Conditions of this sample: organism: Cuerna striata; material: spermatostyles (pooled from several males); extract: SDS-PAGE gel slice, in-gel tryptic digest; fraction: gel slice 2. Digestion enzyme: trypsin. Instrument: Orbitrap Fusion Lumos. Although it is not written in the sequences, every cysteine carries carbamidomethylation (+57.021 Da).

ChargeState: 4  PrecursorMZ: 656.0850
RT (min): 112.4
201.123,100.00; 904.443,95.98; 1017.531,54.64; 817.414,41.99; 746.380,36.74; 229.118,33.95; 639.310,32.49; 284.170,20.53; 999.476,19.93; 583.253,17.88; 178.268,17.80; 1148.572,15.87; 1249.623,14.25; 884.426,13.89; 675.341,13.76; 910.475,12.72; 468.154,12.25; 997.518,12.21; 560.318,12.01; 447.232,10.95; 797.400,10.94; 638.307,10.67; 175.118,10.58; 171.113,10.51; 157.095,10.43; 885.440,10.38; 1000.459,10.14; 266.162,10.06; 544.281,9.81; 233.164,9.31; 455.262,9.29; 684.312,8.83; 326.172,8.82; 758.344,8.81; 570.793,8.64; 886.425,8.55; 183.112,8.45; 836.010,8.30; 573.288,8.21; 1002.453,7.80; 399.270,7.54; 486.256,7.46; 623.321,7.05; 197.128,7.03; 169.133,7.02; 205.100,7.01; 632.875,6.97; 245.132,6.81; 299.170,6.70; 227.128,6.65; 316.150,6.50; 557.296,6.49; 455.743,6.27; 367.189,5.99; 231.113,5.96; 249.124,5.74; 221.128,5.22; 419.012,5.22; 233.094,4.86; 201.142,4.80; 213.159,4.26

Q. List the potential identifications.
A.
#1 DLSPVEKDDILFTMLSAADLYHK | 98%

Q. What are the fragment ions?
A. 169.133 internal PV-28 | 197.128 internal PV | 201.123 a2 | 205.100 internal TM-28 | 221.128 internal FT-28 | 229.118 b2 | 231.113 internal FT-18 | 233.094 internal TM | 245.132 internal ML | 249.124 internal FT | 266.162 y2-18 | 284.170 y2 | 316.150 b3 | 326.172 internal PVE | 447.232 y3 | 560.318 y4 | 675.341 y5 | 684.312 internal PVEKDD | 746.380 y6 | 817.414 y7 | 884.426 b8 | 886.425 y8-18 | 904.443 y8 | 1017.531 y9 | 1148.572 y10 | 1249.623 y11